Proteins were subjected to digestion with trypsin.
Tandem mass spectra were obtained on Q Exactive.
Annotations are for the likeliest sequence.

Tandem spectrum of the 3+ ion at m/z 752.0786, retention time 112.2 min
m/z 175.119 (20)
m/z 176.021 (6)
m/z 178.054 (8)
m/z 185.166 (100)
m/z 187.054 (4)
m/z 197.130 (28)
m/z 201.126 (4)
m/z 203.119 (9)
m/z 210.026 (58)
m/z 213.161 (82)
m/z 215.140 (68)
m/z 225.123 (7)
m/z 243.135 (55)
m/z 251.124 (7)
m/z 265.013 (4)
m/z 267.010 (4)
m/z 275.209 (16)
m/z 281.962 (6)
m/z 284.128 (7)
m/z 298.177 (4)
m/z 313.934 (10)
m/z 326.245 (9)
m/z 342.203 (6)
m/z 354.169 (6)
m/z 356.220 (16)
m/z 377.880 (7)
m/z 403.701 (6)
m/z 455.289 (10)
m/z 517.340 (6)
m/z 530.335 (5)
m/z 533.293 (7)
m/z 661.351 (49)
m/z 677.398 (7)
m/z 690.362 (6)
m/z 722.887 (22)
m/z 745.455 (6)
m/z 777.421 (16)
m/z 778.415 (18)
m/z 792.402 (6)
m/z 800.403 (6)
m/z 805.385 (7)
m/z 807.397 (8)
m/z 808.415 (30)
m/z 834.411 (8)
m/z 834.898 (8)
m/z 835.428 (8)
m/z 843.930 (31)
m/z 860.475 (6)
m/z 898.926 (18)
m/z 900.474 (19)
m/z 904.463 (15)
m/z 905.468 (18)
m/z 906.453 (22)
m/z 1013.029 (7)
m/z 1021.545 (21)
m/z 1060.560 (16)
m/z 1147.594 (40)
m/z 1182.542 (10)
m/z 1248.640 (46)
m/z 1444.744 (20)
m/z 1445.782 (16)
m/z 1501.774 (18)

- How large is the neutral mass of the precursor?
  It is 2253.214 Da, since (m/z − 1.00728) × 3 gives that value.

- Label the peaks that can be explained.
  185.166 a2, 197.130 PV internal, 201.126 VT internal, 213.161 b2, 215.140 LE-CO internal, 225.123 LE-H2O internal, 243.135 LE internal, 275.209 y2, 298.177 PVT internal, 326.245 b3, 342.203 VLE internal, 356.220 LEL internal, 455.289 b4, 517.340 y4, 722.887 y13++, 745.455 y6, 808.415 y15++, 835.428 y16-NH3++, 843.930 y16++, 860.475 y7, 900.474 y17++, 1013.029 y19-NH3++, 1021.545 y19++, 1060.560 y9, 1147.594 y10, 1248.640 y11, 1444.744 y13, 1501.774 y14

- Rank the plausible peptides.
  IVLELANGPVTSEADEVLEKK (very high)

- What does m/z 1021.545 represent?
  m/z 1021.545, ion y19++, the last 19 residues (LELANGPVTSEADEVLEKK), charge 2+.

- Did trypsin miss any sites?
  n = 1; after K20.

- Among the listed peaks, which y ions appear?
  y2, y4, y6, y7, y9, y10, y11, y13, y14, y15, y16, y17 and y19.